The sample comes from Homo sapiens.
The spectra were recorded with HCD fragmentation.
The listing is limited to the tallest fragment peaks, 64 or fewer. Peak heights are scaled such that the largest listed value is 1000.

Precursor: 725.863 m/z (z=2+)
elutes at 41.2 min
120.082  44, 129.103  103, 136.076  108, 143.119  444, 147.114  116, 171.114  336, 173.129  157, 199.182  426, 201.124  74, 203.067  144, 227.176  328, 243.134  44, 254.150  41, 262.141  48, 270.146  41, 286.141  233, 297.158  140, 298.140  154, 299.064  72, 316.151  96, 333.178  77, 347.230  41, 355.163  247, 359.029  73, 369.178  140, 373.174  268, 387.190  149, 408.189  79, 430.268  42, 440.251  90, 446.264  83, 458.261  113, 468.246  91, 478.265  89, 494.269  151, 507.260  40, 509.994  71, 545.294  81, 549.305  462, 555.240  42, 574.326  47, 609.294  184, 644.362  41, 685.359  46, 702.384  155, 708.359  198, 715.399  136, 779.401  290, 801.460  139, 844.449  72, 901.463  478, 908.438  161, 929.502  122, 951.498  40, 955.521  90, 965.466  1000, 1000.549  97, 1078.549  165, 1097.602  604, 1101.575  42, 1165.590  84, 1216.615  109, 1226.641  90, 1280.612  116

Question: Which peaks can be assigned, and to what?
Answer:
147.114 → y1
347.230 → y3
494.269 → y4
609.294 → y5
708.359 → y6
779.401 → y7
908.438 → y8
965.466 → y9
1078.549 → y10
1165.590 → y11
1280.612 → y12
171.114 → b2
286.141 → b3
373.174 → b4
129.103 → y1-H2O
430.268 → y4-CH4SO
545.294 → y5-CH4SO
644.362 → y6-CH4SO
715.399 → y7-CH4SO
844.449 → y8-CH4SO
901.463 → y9-CH4SO
1216.615 → y12-CH4SO
355.163 → b4-H2O
468.246 → b5-H2O
143.119 → a2
173.129 → internal SL-CO
201.124 → internal SL
203.067 → internal DS
298.140 → internal DSL-H2O
316.151 → internal DSL
387.190 → internal SLGE

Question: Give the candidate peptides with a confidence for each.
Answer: AVDSLGEAVDM(ox)SIK
Est. probability: 99%

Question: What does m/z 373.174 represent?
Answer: The signal at m/z 373.174 is annotated b4: the first 4 residues (AVDS), charge 1+.

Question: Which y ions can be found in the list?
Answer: y1, y3, y4, y5, y6, y7, y8, y9, y10, y11 and y12.

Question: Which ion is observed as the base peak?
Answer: The peak at m/z 965.466 is y9: the last 9 residues (GEAVDMSIK), charge 1+.